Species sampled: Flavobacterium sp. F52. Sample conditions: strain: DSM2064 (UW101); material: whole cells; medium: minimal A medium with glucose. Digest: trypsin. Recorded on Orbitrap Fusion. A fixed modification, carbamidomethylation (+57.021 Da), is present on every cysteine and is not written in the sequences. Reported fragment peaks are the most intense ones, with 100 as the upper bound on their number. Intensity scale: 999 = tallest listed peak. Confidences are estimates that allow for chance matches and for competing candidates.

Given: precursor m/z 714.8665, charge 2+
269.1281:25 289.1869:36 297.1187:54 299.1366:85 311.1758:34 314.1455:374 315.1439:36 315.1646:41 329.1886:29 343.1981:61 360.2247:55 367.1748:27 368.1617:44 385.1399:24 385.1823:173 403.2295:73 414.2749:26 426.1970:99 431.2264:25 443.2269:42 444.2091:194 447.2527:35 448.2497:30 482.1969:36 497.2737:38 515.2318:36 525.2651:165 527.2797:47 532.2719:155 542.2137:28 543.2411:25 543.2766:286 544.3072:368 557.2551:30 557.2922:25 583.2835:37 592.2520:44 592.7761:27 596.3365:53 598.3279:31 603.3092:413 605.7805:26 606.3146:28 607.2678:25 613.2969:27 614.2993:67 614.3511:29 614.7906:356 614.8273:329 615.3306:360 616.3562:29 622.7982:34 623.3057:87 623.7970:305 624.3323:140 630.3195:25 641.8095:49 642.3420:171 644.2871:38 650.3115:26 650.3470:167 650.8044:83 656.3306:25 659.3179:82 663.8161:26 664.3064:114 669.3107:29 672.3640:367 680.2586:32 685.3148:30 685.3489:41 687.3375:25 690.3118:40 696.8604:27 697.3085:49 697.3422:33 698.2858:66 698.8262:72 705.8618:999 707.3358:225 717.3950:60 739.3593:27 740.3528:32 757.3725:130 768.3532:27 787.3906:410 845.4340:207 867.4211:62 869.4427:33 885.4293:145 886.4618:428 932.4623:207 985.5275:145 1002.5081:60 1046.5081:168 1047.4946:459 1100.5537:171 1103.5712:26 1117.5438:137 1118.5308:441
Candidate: EAKDVVDGAPSNVK - very high
Mods: none; Cleavages seen: 11 of 13; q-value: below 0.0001; Source protein: Large ribosomal subunit protein bL12 (rplL, A0A1G5K7D0); Location: 85-98; Order not fixed by the main ion series: G8-A9, N12-V13
What each peak is: 299.1366 -> int(PSN); 315.1646 -> int(AKD); 343.1981 -> y3-NH3+; 360.2247 -> y3+; 426.1970 -> b4-H2O+; 444.2091 -> b4+; 447.2527 -> y4+; 525.2651 -> b5-H2O+; 527.2797 -> y5-NH3+; 543.2766 -> b5+; 544.3072 -> y5+; 583.2835 -> b12-H2O++; 606.3146 -> y12-NH3++; 614.3511 -> a6+; 614.8273 -> y12++; 615.3306 -> y12++ isotope; 624.3323 -> b6-H2O+; 641.8095 -> b13++; 642.3420 -> b6+; 650.3470 -> y13++; 672.3640 -> y7+; 705.8618 -> precursor-H2O++; 739.3593 -> b7-H2O+; 740.3528 -> b7-NH3+; 757.3725 -> b7+; 787.3906 -> y8+; 867.4211 -> b9-H2O+; 869.4427 -> y9-NH3+; 885.4293 -> b9+; 886.4618 -> y9+; 985.5275 -> y10+; 1100.5537 -> y11+
Likely also present: NAQANSEIAENAAK (2+), giving 289.1869 -> y3+; 314.1455 -> b3+; 385.1823 -> b4+; 403.2295 -> y4+; 532.2719 -> y5+; 603.3092 -> y6+; 845.4340 -> y8+; 932.4623 -> y9+; 1046.5081 -> y10+; 1117.5438 -> y11+